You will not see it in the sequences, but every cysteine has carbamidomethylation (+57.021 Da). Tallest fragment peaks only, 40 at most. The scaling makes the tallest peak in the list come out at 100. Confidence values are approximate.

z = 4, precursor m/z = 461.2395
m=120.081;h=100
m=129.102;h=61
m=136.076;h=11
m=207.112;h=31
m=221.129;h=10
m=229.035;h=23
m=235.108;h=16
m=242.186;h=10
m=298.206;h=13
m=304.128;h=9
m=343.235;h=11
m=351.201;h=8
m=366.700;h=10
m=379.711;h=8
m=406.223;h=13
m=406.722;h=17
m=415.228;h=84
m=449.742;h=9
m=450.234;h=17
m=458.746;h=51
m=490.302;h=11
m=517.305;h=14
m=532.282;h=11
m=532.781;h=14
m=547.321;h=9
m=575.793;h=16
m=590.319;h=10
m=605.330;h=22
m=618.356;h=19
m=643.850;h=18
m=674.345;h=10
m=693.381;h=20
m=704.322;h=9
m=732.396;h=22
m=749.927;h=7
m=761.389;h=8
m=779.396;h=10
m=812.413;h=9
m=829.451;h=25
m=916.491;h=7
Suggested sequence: KLTFDSSFSPNTGKKNA
Confidence in the match: 99%
Mods: none | Chemical formula: C81H128N22O27 | Error: -1.6 ppm | Matched intensity: 72% | Bond coverage: 11 of 16 | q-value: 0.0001 | Protein: Non-selective voltage-gated ion channel VDAC1 (VDAC1, P21796) | Species: Homo sapiens | Neutral mass: 1840.929 Da | Order not fixed by the main ion series: K1-L2, G13-A17
Ions assigned: 120.081 imm. F | 207.112 internal SF-28 | 235.108 internal SF | 242.186 b2 | 343.235 b3 | 366.700 y7^2 | 406.223 y8-18^2 | 406.722 y8-17^2 | 415.228 y8^2 | 449.742 y9-18^2 | 450.234 y9-17^2 | 458.746 y9^2 | 490.302 b4 | 517.305 y5 | 532.282 y10^2 | 532.781 y10^2+i | 575.793 y11^2 | 605.330 b5 | 618.356 y6 | 674.345 b6-18 | 732.396 y7 | 761.389 b7-18 | 779.396 b7 | 812.413 y8-17 | 829.451 y8 | 916.491 y9

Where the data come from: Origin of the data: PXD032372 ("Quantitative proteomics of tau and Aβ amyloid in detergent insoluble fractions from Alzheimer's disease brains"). Source organism: Homo sapiens. Recorded for this sample: material: frontal cortex; clinical group: Alzheimer's disease. Proteolysis: Lys-N. The measurements used Orbitrap Eclipse as the mass spectrometer and HCD for fragmentation.